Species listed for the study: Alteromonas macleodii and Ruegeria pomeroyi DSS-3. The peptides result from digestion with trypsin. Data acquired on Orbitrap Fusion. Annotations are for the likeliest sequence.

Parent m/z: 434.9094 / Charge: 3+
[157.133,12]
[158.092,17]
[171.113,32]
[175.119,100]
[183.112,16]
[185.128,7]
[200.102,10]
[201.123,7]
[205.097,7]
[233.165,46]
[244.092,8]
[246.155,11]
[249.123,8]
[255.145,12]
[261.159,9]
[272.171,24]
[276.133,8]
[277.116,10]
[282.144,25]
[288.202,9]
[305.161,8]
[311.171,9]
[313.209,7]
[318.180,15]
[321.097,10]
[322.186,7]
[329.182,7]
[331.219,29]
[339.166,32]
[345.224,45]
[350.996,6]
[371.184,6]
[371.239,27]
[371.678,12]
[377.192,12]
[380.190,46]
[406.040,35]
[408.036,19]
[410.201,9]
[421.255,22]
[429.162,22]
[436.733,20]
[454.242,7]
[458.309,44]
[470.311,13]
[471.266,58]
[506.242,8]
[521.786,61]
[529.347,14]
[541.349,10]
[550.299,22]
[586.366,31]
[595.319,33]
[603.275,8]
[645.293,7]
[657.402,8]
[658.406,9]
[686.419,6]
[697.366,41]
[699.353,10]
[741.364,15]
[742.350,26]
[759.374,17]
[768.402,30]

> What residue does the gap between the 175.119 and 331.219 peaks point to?
gap=156.100; residue=arginine (R); residue mass=156.101

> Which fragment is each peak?
y1 (175.119) | y2 (331.219) | y6 (759.374) | y6^2 (380.190) | y7^2 (436.733) | y8^3 (329.182) | y9^2 (521.786) | y10^2 (595.319) | b2 (261.159) | b3 (318.180) | y1-NH3 (158.092) | y2-H2O (313.209) | y5-NH3 (645.293) | y6-H2O (741.364) | y6-NH3 (742.350) | y6-H2O^2 (371.184) | y6-NH3^2 (371.678) | a2 (233.165) | internal-PSED (429.162)

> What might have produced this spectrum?
LFGLLPSEDRR
Certainty: near certain
Alternatives: -